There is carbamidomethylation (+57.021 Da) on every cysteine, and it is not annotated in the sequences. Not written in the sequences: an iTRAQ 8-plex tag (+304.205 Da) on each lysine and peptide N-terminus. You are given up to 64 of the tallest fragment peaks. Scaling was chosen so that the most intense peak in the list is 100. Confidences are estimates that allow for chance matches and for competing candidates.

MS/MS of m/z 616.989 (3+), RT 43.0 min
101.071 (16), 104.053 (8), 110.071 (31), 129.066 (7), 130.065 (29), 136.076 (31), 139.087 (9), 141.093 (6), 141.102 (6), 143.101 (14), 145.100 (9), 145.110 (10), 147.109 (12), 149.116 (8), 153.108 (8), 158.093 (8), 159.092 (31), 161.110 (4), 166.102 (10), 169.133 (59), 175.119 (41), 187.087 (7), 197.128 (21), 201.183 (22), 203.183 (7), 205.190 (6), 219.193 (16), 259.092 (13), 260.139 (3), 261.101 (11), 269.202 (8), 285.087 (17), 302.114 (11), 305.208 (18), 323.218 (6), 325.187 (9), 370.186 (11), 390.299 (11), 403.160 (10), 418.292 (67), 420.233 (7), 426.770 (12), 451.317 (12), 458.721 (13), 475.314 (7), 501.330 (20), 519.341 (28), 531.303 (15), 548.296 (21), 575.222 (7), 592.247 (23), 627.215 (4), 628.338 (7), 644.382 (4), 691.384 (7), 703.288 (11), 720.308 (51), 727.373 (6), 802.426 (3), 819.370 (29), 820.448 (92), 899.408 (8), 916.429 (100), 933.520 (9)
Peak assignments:
y1 +R 175.119
y4 +CQE 592.247
y5 +Q 720.308
y6 +V 819.370
y7 +P 916.429
y7++ 458.721
b1 +L 418.292
b2 +T 519.341
b4 +WD 820.448
b5 +I 933.520
y1-NH3 158.093
y4-NH3 575.222
y5-NH3 703.288
y7-NH3 899.408
b2-H2O 501.330
b4-H2O 802.426
a1 390.299
internal PV-CO 169.133
internal PV 197.128
internal WD 302.114
internal PVQ 325.187
internal TWD 403.160
imm. Q 101.071
imm. W 159.092
Ranked matches:
1. LTWDIPVQCQER: 99%
PTMs: only the fixed ones
Chemical formula: C74[13C]7H129N22[15N]O24S
Monoisotopic mass: 1847.9507 Da
Matched intensity: 60%
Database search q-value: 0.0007
Precursor neutral mass: 1847.945 Da
Residues the ladder does not order: W3-D4, C9-E11

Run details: Digestion of the proteins employed trypsin. These spectra were measured on Q Exactive.